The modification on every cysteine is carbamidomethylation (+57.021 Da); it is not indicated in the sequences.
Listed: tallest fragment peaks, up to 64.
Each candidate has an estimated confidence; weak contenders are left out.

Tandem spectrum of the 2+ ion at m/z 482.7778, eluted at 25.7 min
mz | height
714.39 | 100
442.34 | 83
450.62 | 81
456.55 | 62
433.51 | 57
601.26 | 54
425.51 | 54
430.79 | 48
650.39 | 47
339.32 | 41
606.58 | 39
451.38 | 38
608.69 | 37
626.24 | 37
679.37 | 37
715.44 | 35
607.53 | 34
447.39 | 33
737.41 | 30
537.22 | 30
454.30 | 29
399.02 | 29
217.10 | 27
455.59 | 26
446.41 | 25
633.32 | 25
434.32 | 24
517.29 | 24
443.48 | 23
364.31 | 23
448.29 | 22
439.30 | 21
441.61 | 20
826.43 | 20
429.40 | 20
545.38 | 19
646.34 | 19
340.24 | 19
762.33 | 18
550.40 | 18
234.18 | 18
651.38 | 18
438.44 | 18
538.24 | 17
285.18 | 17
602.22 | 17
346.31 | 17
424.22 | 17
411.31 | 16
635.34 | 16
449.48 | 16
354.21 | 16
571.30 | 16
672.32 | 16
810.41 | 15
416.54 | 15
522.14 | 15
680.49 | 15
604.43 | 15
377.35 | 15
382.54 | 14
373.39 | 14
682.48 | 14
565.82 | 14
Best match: NK[Label:13C(6)15N(2)]LM[Oxidation]DALK[Label:13C(6)15N(2)] (confidence 99%)
Mass error: +1.7 ppm; Cleavages seen: 5 of 7; Precursor neutral mass: 963.541 Da; Order taken from the database: N1-K2, A6-L7
Peaks accounted for: y6+ at 714.39 | y5+ at 601.26 | y3+ at 339.32 | b5+ at 626.24 | b6-H2O+ at 679.37 | y6+ isotope at 715.44 | y4+ at 454.30 | b3+ at 364.31 | b2-NH3+ at 234.18 | y5+ isotope at 602.22 | b3-H2O+ at 346.31 | b7+ at 810.41 | b6-H2O+ isotope at 680.49

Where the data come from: The sample material stems from Homo sapiens. The study identifies interaction partners of the retromer-associated sorting nexin SNX3 in human cells to understand how SNX3-retromer sorts the Wnt chaperone Wntless. GFP, GFP-SNX3 and GFP-SNX12 expressing RPE-1 cells were SILAC-labelled, immunoisolated with GFP traps, pooled and analysed together in one multiplexed LC-MS/MS dataset. The sample: strain: RPE-1; material: cell lysate; extract: GFP nanotrap immunoprecipitation; silac channels: GFP (light), GFP-SNX3 (medium), GFP-SNX12 (heavy). The protein sample was treated with trypsin for digestion. For these measurements the instrument was LTQ Orbitrap Velos and fragmentation was done by CID. Expect fragment mass errors of up to 0.5 m/z.